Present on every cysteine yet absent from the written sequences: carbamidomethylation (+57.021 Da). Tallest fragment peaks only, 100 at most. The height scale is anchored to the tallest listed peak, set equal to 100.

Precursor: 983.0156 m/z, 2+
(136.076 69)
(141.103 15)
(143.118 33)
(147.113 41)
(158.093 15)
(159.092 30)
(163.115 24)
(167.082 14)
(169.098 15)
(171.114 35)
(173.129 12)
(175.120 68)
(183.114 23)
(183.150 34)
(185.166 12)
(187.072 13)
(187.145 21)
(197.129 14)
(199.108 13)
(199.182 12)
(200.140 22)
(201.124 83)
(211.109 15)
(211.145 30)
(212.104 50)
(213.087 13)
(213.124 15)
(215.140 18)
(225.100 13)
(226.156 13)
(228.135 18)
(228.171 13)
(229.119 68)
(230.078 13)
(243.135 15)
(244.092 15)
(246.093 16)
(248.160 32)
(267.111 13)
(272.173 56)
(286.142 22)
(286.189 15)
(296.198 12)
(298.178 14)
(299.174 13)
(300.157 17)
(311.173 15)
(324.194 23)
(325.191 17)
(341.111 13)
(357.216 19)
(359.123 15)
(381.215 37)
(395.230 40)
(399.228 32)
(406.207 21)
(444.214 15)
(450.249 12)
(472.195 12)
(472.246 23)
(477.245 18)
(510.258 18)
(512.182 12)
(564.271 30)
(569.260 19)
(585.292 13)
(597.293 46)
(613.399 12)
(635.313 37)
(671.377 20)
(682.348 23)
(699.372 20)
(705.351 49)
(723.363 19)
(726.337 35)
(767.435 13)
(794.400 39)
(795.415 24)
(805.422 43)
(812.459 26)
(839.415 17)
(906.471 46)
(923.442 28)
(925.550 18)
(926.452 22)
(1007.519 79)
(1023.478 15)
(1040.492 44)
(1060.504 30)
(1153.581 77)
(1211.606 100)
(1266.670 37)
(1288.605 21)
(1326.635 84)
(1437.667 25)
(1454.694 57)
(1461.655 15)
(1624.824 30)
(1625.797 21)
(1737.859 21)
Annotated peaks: 147.113 [y(1)], 248.160 [y(2)], 395.230 [y(3)], 510.258 [y(4)], 597.293 [y(5)], 726.337 [y(6)], 839.415 [y(7)], 926.452 [y(8)], 1040.492 [y(9)], 1153.581 [y(10)], 1266.670 [y(11)], 1737.859 [y(15)], 228.171 [b(2)], 357.216 [b(3)], 472.246 [b(4)], 699.372 [b(6)], 812.459 [b(7)], 925.550 [b(8)], 1023.478 [y(9)-17], 211.145 [b(2)-17], 569.260 [b(5)-17], 682.348 [b(6)-17], 795.415 [b(7)-17], 671.377 [a(6)], 341.111 [int. EDN-18], 359.123 [int. EDN], 444.214 [int. NSLE]
Proposed peptide: KVEDNLILNSLESDFTK
P(correct): 0.99
Could also be: none
Elemental formula: C86H141N21O31
Precursor mass error: +3.3 ppm
Explained intensity: 26%
Backbone bonds with an ion: 14 of 16
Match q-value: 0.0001
From protein: DNA-directed RNA polymerase subunit beta (rpoB, Q1Q128)
Probably mixed in: EVIGLQDGFTTGLASAGSSR/2 at m/z 983.50, with 175.120 [y(1)], 229.119 [b(2)], 399.228 [b(4)], 406.207 [y(4)], 477.245 [y(5)], 635.313 [y(7)], 805.422 [y(9)], 906.471 [y(10)], 1007.519 [y(11)], 1211.606 [y(13)], 1326.635 [y(14)], 1454.694 [y(15)]

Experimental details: Species in the dataset: Candidatus Kuenenia stuttgartensis and Candidatus Brocadia sapporoensis. The peptides result from digestion with trypsin. Measured on Q Exactive (HCD).